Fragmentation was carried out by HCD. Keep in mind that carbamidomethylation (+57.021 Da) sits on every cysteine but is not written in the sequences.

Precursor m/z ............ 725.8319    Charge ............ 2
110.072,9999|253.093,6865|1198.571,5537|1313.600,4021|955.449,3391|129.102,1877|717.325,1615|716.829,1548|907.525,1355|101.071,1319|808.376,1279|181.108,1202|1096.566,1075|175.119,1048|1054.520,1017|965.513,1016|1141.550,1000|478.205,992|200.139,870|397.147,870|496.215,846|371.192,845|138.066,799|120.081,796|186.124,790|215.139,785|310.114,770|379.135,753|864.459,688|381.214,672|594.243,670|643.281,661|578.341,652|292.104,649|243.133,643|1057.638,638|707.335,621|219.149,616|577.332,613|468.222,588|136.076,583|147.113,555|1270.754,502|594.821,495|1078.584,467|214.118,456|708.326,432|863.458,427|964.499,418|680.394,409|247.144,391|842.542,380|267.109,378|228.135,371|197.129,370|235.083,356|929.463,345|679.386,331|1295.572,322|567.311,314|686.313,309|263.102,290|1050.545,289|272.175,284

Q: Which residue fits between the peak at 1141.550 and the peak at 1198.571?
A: Difference 57.021, in line with glycine (G) (residue mass 57.021).

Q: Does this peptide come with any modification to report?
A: No modifications to list.

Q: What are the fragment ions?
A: immonium Q 101.071; immonium H 110.072; immonium F 120.081; y1 175.119; int TL-H2O 197.129; int TL 215.139; int VF-CO 219.149; b2-H2O 235.083; int VF 247.144; b2 253.093; b3-H2O 292.104; b3 310.114; b4-H2O 379.135; b4 397.147; a5 468.222; b5-H2O 478.205; b5 496.215; y4 594.243; b6 643.281; y5 707.335; precursor-H2O^2 716.829; precursor-NH3^2 717.325; y6 808.376; y7 955.449; y8 1054.520; y9 1141.550; y10 1198.571; y11 1313.600

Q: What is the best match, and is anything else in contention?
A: HDGSVFTLCQMR
Probability correct: 0.99
Likely interfering peptide: LEQLTGQTPVFSK (2+), giving y1 147.113; b2 243.133; b3 371.192; y3 381.214; y5 577.332; y8 863.458